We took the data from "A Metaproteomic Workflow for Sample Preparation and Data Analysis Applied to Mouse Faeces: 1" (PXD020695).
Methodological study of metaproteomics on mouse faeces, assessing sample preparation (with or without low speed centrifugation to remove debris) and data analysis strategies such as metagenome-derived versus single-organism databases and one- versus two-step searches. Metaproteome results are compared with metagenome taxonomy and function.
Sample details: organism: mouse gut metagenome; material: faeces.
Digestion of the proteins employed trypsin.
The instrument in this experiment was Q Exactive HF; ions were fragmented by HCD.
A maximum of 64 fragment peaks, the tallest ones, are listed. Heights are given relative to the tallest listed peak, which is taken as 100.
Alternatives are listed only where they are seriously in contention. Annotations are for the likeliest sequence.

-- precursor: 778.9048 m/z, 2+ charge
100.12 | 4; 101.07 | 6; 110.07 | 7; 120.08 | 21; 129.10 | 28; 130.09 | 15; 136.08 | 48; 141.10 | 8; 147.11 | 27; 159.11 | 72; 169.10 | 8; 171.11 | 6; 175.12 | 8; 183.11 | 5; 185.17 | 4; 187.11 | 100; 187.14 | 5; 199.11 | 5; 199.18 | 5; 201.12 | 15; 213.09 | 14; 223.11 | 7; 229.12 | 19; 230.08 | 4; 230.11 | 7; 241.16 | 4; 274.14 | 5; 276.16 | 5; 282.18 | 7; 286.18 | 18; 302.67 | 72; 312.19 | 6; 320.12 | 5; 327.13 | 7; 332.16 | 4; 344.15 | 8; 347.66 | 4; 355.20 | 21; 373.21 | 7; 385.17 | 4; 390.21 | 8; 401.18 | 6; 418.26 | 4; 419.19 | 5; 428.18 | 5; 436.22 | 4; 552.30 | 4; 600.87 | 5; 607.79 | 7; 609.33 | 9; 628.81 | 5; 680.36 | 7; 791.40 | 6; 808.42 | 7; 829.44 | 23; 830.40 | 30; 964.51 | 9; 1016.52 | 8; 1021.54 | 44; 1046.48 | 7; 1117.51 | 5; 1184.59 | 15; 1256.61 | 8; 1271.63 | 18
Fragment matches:
ion	m/z
y1	147.11
y2	276.16
y4	552.30
y5	609.33
y6	680.36
y7	808.42
y9	964.51
y10	1021.54
y11	1184.59
y12	1271.63
b2	187.11
b3	286.18
b4	373.21
y1-H2O	129.10
y1-NH3	130.09
y7-NH3	791.40
b2-H2O	169.10
b4-H2O	355.20
a2	159.11
Q immonium	101.07
Y immonium	136.08
Proposed peptide: SVVSYGGVQAGYLEK
Probability correct: 99%
Mods: none | Elemental formula: C70H109N17O23 | Theoretical neutral mass: 1555.7882 Da | Explained intensity: 54% | Backbone bonds with an ion: 11 of 14 | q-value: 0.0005 | Residues whose order the peaks leave open: S1-V2, G7-V8, Y12-L13